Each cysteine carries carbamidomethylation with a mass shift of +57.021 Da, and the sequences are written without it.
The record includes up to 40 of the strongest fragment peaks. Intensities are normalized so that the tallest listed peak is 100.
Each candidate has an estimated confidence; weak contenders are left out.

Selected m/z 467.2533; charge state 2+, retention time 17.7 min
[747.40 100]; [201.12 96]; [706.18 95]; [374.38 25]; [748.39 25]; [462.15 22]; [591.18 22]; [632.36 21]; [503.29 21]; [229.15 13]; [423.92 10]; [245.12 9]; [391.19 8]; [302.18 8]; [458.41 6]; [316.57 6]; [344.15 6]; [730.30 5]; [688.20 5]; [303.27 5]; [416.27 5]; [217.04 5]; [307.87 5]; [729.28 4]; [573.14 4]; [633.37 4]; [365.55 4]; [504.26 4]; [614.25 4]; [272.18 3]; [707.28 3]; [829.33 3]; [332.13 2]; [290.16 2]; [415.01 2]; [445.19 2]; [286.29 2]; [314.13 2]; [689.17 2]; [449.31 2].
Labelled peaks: [(416.27, "y3 +LKR"), (503.29, "y4 +S"), (632.36, "y5 +E"), (747.40, "y6 +D"), (374.38, "y6²⁺"), (423.92, "y7²⁺ +V"), (302.18, "b3 +SVD"), (730.30, "y6-NH3"), (458.41, "parent-H2O²⁺"), (504.26, "y4 isotope"), (633.37, "y5 isotope"), (748.39, "y6 isotope")]
Candidate: SVDESLKR
Assignment confidence: confident
Modified residues: none
Elemental formula: C38H68N12O15
Theoretical neutral mass: 932.4927 Da
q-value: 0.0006
Protein match: Aldo-keto reductase IolS (iolS, P46336)
Protein positions: 106-113
Observed mass: 932.492 Da

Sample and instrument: The specimen is from Bacillus subtilis subsp. subtilis NCIB 3610 = ATCC 6051 = DSM 10. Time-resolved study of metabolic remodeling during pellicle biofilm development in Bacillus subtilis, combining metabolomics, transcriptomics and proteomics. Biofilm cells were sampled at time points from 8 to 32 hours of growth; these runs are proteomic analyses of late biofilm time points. The sample: strain: NCIB 3610; material: pellicle biofilm cells; time: 28 h. The proteins underwent trypsin digestion. Frag. method: HCD. MS2 resolution: low (0.5 m/z tolerance).